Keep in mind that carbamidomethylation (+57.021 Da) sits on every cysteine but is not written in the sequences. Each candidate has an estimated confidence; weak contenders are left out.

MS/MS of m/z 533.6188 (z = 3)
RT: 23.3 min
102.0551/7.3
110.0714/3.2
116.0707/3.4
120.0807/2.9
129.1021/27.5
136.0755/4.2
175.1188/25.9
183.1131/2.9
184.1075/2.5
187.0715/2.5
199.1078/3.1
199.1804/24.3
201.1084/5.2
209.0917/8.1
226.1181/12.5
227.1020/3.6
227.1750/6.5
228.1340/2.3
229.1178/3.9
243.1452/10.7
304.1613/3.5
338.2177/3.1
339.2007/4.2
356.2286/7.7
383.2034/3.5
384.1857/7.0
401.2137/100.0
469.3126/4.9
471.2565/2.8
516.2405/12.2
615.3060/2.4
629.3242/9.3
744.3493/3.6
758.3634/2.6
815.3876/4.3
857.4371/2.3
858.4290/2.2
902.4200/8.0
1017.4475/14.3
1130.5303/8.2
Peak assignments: y(1) +R = 175.1188; y(2) +E = 304.1613; y(3) +P = 401.2137; y(3)^2 = 201.1084; y(4) +D = 516.2405; y(5) +L = 629.3242; y(6) +E = 758.3634; y(7) +G = 815.3876; y(8) +S = 902.4200; y(9) +D = 1017.4475; y(10) +I = 1130.5303; b(2) +IL = 227.1750; b(4) +NK = 469.3126; y(3)-H2O = 383.2034; y(3)-NH3 = 384.1857; a(2) = 199.1804; internal GE = 187.0715; internal PE-CO = 199.1078; internal PE-H2O = 209.0917; internal PE = 227.1020; internal LN = 228.1340; internal ID = 229.1178; internal NK = 243.1452; internal LNK = 356.2286; internal NKID = 471.2565; immonium E = 102.0551
Top hit: ILNKIDSGELDPER, 0.99
Modified residues: none | Elemental formula: C68H115N19O25 | Monoisotopic mass: 1597.8312 Da | Precursor mass error: +2.1 ppm | Protein: Ras-related protein Rab-4B (RAB4B, P61018) | Residues: 169-182 | Protein's organism: Homo sapiens | Measured neutral mass: 1597.835 Da | Residues whose order the peaks leave open: N3-K4

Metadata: The biological source of the sample is Homo sapiens. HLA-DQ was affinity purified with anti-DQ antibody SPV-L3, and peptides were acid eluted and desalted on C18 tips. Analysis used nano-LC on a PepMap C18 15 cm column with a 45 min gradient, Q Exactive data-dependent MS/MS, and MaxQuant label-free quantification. The sample: strain: EBV-transformed B-lymphoblastoid cell line; material: cells; medium: RPMI with 10% fetal calf serum; extract: HLA-DQ bound peptides, anti-DQ affinity purification and acid elution; method: nano-LC C18, Q Exactive data-dependent acquisition, positive mode. Note that fragmentation was by HCD.